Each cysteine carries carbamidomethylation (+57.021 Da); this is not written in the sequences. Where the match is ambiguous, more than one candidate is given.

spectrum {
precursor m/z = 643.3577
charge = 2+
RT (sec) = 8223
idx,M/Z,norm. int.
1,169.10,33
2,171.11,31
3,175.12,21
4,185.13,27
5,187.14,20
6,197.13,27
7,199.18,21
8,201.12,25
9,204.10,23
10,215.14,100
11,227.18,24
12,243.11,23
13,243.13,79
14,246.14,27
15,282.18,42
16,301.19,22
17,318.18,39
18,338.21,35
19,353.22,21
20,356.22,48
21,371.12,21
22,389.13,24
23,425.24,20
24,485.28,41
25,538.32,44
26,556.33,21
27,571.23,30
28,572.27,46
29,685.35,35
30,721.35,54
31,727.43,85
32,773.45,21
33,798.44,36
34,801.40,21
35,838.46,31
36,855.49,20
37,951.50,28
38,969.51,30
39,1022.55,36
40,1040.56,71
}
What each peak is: 246.14 = y3 +LGG | 243.13 = b2 +EI | 356.22 = b3 +L | 556.33 = b5 +LS | 855.49 = b8 +LEG | 1040.56 = b10 +NA | 338.21 = b3-H2O | 538.32 = b5-H2O | 1022.55 = b10-H2O | 215.14 = a2 | 243.11 = internal GNA
Suggested sequence: EILLSLEGNALGG (90%)
Precursor error: +6.5 ppm | Bonds covered: 5 of 12 | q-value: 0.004 | Neutral mass: 1284.701 Da

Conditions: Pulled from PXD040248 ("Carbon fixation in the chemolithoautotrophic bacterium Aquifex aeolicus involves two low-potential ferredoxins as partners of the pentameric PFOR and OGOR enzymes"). Organism of origin: Aquifex aeolicus. Experimental condition: strain: VF5; material: cells; medium: SME mineral medium with thiosulfate under H2/CO2; time: late exponential phase; extract: total protein extract (5% SDS), S-Trap digestion. Proteolysis was carried out with trypsin. MS instrument: Q Exactive | fragmentation: HCD.